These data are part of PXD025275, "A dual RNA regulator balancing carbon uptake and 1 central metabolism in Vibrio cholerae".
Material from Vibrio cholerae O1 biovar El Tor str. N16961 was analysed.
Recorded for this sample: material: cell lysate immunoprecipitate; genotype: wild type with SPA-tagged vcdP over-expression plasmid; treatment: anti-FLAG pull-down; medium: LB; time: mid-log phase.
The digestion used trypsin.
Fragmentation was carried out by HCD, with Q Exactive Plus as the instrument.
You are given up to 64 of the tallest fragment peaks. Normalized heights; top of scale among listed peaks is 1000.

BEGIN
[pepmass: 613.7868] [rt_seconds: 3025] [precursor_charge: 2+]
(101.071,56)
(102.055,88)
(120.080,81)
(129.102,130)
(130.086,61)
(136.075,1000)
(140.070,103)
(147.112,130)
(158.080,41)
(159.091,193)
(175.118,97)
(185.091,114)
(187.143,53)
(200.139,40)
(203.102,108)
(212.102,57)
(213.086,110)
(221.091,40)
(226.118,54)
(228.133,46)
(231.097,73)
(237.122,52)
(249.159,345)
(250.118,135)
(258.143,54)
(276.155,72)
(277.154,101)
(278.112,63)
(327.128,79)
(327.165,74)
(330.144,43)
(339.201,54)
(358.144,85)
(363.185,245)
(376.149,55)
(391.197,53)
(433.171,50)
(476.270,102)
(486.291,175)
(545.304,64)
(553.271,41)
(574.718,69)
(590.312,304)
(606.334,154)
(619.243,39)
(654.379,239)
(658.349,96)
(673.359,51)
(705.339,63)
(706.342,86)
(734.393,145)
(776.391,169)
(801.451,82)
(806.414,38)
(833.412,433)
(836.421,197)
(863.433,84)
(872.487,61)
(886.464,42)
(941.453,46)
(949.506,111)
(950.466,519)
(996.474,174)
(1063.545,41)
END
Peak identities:
a1: 102.055
y1-H2O: 129.102
y1-NH3: 130.086
Y immonium: 136.075
y1: 147.112
W immonium: 159.091
internal-NI-CO: 200.139
a2: 203.102
b2-H2O: 213.086
internal-YG: 221.091
internal-NI: 228.133
b2: 231.097
y2-H2O: 258.143
y2: 276.155
y3: 363.185
b3-H2O: 376.149
b4-H2O: 433.171
y4: 476.270
y5: 590.312
b5-H2O: 619.243
y6: 776.391
y7: 833.412
y8: 996.474
Assignment: ETYGWNISEK [near certain, 99%]
Modifications: none | Formula: C55H79N13O19 | Theoretical neutral mass: 1225.5615 Da | Error: -2.0 ppm | Explained intensity: 47%